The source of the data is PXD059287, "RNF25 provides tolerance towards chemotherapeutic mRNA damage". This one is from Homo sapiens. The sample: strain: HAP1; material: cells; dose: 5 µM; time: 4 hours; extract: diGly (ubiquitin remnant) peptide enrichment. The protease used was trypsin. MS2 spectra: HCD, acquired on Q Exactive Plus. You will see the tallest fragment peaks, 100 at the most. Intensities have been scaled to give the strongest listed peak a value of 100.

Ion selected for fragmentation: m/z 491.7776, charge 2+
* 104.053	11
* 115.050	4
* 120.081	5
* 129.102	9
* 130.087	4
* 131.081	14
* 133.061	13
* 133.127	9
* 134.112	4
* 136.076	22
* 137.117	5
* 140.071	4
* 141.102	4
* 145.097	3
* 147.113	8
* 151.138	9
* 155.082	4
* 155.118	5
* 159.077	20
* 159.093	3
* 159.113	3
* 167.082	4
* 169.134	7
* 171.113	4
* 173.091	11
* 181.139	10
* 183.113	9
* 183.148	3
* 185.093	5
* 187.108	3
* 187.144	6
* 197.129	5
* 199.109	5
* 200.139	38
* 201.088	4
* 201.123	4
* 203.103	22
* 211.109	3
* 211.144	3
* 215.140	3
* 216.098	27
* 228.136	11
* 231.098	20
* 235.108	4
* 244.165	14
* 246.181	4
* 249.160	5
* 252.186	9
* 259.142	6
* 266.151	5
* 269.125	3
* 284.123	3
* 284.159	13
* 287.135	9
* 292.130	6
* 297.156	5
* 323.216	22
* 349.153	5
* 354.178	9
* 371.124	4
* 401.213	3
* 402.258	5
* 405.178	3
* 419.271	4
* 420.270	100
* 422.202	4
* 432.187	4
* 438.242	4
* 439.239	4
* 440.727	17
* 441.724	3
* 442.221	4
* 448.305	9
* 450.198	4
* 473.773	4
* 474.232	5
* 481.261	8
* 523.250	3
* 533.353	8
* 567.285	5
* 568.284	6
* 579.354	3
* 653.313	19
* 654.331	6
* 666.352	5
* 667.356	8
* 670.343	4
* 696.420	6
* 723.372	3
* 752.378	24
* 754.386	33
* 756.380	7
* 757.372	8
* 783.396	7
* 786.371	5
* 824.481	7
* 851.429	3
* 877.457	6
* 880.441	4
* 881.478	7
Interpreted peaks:
* 131.081 = a2
* 136.076 = immonium Y
* 137.117 = y1-H2O
* 159.077 = b2
* 216.098 = b3
* 259.142 = a4
* 266.151 = int. PPA
* 269.125 = b4-H2O
* 287.135 = b4
* 292.130 = int. GAY
* 323.216 = y3
* 349.153 = int. GGAY
* 402.258 = y4-H2O
* 420.270 = y4
* 422.202 = a5
* 432.187 = b5-H2O
* 450.198 = b5
* 533.353 = y5
* 696.420 = y6
* 824.481 = y8
Proposed peptide: TGGAYIPPAK(+8)
Match confidence: 99%
Alternative assignments: none
PTMs: a heavy SILAC label on K10
Precursor mass error: +3.2 ppm
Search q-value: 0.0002
Protein's organism: Homo sapiens
Neutral mass: 981.541 Da
Stretches of unproven order: T1-G2, P8-K10